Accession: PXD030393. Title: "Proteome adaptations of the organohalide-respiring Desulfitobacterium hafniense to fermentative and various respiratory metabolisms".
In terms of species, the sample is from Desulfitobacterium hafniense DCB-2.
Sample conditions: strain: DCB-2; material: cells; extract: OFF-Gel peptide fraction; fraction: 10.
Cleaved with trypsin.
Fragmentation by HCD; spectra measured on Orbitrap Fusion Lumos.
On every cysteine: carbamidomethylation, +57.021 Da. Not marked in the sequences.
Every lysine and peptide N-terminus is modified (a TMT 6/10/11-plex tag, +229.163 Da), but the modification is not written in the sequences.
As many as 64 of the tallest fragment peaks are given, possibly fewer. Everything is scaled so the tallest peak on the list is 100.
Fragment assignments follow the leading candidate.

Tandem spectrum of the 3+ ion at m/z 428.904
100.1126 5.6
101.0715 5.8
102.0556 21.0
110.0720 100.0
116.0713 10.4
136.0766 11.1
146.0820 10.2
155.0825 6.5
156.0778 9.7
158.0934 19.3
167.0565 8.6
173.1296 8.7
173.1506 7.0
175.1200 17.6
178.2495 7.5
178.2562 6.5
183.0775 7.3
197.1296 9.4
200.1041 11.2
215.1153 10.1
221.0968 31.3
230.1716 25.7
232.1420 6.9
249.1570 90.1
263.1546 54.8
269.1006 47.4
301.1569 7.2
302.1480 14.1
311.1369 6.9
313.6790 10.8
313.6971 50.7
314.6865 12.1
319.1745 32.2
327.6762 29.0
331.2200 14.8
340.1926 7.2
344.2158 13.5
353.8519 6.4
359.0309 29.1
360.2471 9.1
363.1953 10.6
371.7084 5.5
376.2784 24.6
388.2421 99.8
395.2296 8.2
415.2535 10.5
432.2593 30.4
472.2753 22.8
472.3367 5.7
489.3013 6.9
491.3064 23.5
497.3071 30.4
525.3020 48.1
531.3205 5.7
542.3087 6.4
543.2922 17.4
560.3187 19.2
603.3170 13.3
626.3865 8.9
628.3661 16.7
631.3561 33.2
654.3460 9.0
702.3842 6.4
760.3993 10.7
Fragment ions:
175.1200 y1
232.1420 y2
319.1745 y3
432.2593 y4
560.3187 y5
631.3561 y6
760.3993 y7
331.2200 b1
388.2421 b2
525.3020 b3
263.1546 b3(2+)
654.3460 b4
327.6762 b4(2+)
363.1953 b5(2+)
158.0934 y1-NH3
215.1153 y2-NH3
302.1480 y3-NH3
542.3087 y5-H2O
543.2922 y5-NH3
360.2471 a2
497.3071 a3
200.1041 internal-AQ
101.0715 imm Q
102.0556 imm E
110.0720 imm H
230.1716 cleaved tag
Assignment: TGHEAQLSGR
Estimated confidence: 99%
Could also be: none
Mods: only the fixed ones
Matched intensity: 54%
Bonds covered: 9 of 9
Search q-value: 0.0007
Precursor neutral mass: 1283.690 Da